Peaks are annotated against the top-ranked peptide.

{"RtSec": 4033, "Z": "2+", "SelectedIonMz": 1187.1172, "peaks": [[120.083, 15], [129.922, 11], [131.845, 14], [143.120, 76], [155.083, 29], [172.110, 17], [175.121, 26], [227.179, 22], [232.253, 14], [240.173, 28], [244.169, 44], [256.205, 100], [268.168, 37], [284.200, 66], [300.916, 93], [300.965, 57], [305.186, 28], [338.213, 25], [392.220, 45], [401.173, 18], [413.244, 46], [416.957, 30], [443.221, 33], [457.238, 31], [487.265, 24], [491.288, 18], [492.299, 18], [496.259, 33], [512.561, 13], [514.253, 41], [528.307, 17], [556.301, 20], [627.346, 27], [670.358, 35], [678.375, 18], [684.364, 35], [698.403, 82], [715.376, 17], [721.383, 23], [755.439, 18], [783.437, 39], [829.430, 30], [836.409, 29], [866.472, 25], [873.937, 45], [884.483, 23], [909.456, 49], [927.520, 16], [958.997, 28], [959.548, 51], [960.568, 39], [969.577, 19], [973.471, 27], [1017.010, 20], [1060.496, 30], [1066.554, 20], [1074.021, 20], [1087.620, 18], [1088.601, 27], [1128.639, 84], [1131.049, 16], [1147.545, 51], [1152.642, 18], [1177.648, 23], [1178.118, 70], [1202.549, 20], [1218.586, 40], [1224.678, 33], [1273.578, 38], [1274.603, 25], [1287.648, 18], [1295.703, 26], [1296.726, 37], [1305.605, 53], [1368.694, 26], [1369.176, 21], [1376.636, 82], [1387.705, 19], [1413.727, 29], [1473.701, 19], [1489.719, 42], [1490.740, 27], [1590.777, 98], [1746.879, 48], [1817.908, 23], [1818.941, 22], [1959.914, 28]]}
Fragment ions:
m/z 227.179: b2
m/z 305.186: y3
m/z 392.220: y4
m/z 401.173: int DDVA
m/z 443.221: int IDDV
m/z 457.238: b4
m/z 491.288: y5
m/z 528.307: a5
m/z 556.301: b5
m/z 627.346: b6
m/z 684.364: b7
m/z 721.383: y7
m/z 755.439: a8
m/z 783.437: b8
m/z 836.409: y8
m/z 866.472: b9-18
m/z 873.937: y18^2
m/z 884.483: b9
m/z 909.456: y19^2
m/z 958.997: y20^2
m/z 973.471: y9
m/z 1060.496: y10
m/z 1074.021: y22^2
m/z 1147.545: y11
m/z 1178.118: precursor-18^2
m/z 1218.586: y12
m/z 1295.703: b14-18
m/z 1305.605: y13
m/z 1376.636: y14
m/z 1489.719: y15
m/z 1590.777: y16
m/z 1746.879: y18
m/z 1817.908: y19
Sequence: LIDDVAGVTLASASSHDTEVSGTK
Certainty: 90%
Matched intensity: 40%
Cleavages seen: 18 of 23
Measured neutral mass: 2372.220 Da
Termini: one end was not made by the enzyme
Order not shown by the fragments: T18-E19, G22-K24

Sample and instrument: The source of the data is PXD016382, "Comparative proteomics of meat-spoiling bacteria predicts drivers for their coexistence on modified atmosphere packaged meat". Recorded for this sample: material: bacterial cells; medium: meat simulation medium; time: exponential growth phase. Protein cleavage by trypsin. Spectra from Q Exactive HF-X, fragmentation method HCD.